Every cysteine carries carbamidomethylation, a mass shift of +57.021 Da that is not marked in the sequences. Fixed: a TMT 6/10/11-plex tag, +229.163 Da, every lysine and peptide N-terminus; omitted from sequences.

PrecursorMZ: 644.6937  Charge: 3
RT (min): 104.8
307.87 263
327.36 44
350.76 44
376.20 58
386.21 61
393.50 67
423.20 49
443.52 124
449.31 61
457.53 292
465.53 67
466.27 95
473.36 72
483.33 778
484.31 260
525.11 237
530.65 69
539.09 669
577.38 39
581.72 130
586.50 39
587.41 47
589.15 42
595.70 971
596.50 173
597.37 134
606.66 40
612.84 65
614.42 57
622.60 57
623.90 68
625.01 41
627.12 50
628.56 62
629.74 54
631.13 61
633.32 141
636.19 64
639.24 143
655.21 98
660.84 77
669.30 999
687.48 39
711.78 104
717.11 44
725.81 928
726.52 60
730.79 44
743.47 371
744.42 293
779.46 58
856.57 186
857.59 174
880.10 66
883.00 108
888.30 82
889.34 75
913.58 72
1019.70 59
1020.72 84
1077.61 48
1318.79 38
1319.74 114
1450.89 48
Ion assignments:
- y4, 483.33
- y6 +FL, 743.47
- y7 +L, 856.57
- y8 +Y, 1019.70
- b3 +RLD, 614.42
- b3²⁺, 307.87
- b5²⁺ +GN, 393.50
- b6 +Q, 913.58
- b6²⁺, 457.53
- b7²⁺ +Y, 539.09
- b8²⁺ +L, 595.70
- b9²⁺ +F, 669.30
- b10²⁺ +L, 725.81
- y4-NH3, 466.27
- y6-NH3, 726.52
- b9-NH3, 1319.74
- y4 M+1, 484.31
Sequences that fit:
* RLDGNQYLFLPPNR [99%]
Modifications: only the fixed ones | Theoretical neutral mass: 1931.0580 Da | Precursor error: +0.6 ppm | Explained intensity: 62% | Protein's organism: Homo sapiens | Neutral mass: 1931.059 Da

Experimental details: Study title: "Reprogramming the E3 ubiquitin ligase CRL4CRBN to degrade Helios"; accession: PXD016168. The biological source of the sample is Homo sapiens. Recorded for this sample: run type: fraction series; strain: Jurkat; material: cells; health: T-cell acute lymphoblastic leukemia cell line; time: 4 hours; tmt channels: vehicle (DMSO) x3, ALV1 1 µM, ALV2 1 µM; fraction: 15. The digesting enzyme was trypsin. How were the spectra acquired? On Orbitrap Fusion Lumos, using CID. Fragment tolerance: 0.5 m/z.